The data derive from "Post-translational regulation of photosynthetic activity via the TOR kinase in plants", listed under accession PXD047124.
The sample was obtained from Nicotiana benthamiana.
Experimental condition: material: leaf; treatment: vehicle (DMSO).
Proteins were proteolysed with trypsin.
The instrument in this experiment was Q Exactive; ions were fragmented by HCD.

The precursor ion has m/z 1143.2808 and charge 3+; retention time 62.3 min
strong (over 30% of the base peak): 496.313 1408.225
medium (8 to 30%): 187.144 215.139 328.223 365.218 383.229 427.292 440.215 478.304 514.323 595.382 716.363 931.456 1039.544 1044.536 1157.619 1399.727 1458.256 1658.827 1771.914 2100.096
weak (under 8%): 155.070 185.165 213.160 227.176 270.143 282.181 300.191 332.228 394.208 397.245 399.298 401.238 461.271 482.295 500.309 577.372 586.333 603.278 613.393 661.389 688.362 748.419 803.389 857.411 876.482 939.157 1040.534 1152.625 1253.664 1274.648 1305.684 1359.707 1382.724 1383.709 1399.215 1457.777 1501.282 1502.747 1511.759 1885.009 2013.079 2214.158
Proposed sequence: TLLVSVPGLGDYISGAILFEETLYQSTVEGKK
Chance of being right: 0.99
Modified residues: none; Theoretical neutral mass: 3426.8174 Da; Mass error: +0.9 ppm; Cleavages seen: 22 of 31; Precursor neutral mass: 3426.821 Da; Order not shown by the fragments: T1-L2, G8-L9, G10-I13, G15-A16, T27-V28, G30-K32
Interpreted peaks: 185.165 is internal-LV-CO, 187.144 is a2, 213.160 is internal-LV, 215.139 is b2, 227.176 is internal-LL, 282.181 is internal-LVS-H2O, 300.191 is internal-LVS, 328.223 is b3, 332.228 is y3, 383.229 is internal-VSVP, 399.298 is a4, 427.292 is b4, 440.215 is internal-PGLGD, 461.271 is y4, 496.313 is b5-H2O, 514.323 is b5, 595.382 is b6-H2O, 603.278 is internal-PGLGDY, 613.393 is b6, 661.389 is y6, 748.419 is y7, 876.482 is y8, 1039.544 is y9, 1152.625 is y10, 1253.664 is y11, 1274.648 is y23++, 1359.707 is y25++, 1382.724 is y12, 1399.215 is y26-H2O++, 1399.727 is y26-NH3++, 1408.225 is y26++, 1457.777 is y27++, 1501.282 is y28++, 1511.759 is y13, 1658.827 is y14, 1771.914 is y15, 1885.009 is y16, 2013.079 is y18, 2100.096 is y19